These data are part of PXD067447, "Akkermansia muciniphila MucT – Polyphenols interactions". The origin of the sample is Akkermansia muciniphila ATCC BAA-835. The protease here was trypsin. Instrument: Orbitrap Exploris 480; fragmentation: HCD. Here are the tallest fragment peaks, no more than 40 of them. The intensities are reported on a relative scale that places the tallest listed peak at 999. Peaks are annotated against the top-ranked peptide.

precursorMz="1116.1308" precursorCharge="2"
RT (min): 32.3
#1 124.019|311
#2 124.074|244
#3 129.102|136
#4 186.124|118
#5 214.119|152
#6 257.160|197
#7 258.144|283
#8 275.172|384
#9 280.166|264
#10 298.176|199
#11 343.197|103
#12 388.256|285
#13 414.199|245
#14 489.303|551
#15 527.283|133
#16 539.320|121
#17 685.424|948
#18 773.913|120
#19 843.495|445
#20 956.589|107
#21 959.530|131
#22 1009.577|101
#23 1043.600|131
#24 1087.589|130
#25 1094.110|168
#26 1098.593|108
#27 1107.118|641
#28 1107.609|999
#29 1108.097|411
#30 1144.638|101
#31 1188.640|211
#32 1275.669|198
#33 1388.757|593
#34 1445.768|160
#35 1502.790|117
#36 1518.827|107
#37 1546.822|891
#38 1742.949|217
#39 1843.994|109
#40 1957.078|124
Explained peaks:
m/z 275.17: y2+ +QK
m/z 388.26: y3+ +I
m/z 489.30: y4+ +T
m/z 685.42: y6+ +PV
m/z 843.50: y8+ +GT
m/z 1009.58: y18++
m/z 214.12: b2+ +NV
m/z 414.20: b4+ +AE
m/z 527.28: b5+ +I
m/z 959.53: b8+ +LYR
m/z 1087.59: b9+ +Q
m/z 1188.64: b10+ +T
m/z 1275.67: b11+ +S
m/z 1388.76: b12+ +I
m/z 1445.77: b13+ +G
m/z 1546.82: b14+ +T
m/z 773.91: b14++
m/z 1742.95: b16+ +PV
m/z 1843.99: b17+ +T
m/z 1957.08: b18+ +I
m/z 129.10: y1-H2O+
m/z 258.14: y2-NH3+
m/z 186.12: a2+
m/z 257.16: a3+
m/z 1518.83: a14+
m/z 1107.12: precursor-H2O++
m/z 1107.61: precursor-NH3++
m/z 280.17: int. TPV-H2O
m/z 298.18: int. TPV
m/z 343.20: int. TIQ
m/z 539.32: int. PVTIQ
Suggested sequence: NVAEILYRQTSIGTPVTIQK
ID confidence: 0.99
Close rivals: none
Mods: none; Precursor mass error: +6.7 ppm; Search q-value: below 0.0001; Source protein: ErfK/YbiS/YcfS/YnhG family protein (Amuc_0820, B2UQB8); Residues: 200-219; Precursor neutral mass: 2230.247 Da